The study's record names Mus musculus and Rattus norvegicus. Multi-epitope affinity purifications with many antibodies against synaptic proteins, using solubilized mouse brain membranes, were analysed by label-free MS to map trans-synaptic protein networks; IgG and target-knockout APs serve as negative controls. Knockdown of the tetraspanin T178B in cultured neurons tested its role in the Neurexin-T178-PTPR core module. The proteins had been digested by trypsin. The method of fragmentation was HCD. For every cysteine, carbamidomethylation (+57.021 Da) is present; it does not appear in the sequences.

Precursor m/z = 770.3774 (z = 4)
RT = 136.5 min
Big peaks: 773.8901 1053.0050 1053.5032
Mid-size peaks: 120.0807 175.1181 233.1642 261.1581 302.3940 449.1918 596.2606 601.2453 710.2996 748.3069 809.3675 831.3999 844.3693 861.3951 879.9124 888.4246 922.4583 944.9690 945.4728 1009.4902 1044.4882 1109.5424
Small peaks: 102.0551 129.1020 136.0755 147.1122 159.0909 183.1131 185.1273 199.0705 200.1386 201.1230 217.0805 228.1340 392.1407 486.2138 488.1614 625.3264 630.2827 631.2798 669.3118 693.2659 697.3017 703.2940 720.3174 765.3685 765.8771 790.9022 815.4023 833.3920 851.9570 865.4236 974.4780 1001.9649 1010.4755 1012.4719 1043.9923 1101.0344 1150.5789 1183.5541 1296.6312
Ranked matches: {"IFDEENILSELNDPLREEIVNFNCR": "99%"}
Error: +1.3 ppm
Explained intensity: 84%
Cleavages seen: 15 of 24
Order not shown by the fragments: I1-F2, D3-N6, P14-E18, N23-C24
Interpreted peaks: y1 (175.1181) | y3 (449.1918) | y4 (596.2606) | y5 (710.2996) | y6 (809.3675) | y7 (922.4583) | y12^2 (773.8901) | y13^2 (831.3999) | y14^2 (888.4246) | y15^2 (944.9690) | y16^2 (1009.4902) | y17^2 (1053.0050) | y18^2 (1109.5424) | b2 (261.1581) | b6 (748.3069) | b7 (861.3951) | b8 (974.4780) | y5-17 (693.2659) | y12-17^2 (765.3685) | y14-17^2 (879.9124) | y17-18^2 (1043.9923) | y18-17^2 (1101.0344) | b7-17 (844.3693) | b9-17 (1044.4882) | a2 (233.1642) | a6 (720.3174) | a7 (833.3920) | precursor-18^4 (765.8771) | internal LS-18 (183.1131) | internal SE-18 (199.0705) | internal NI-28 (200.1386) | internal LS (201.1230) | internal SE (217.0805) | internal NI (228.1340) | internal FDE (392.1407) | internal EENI (486.2138) | internal DEEN (488.1614) | internal PLREE (625.3264) | imm. E (102.0551) | imm. F (120.0807) | y15^2 M+1 (945.4728) | y17^2 M+1 (1053.5032)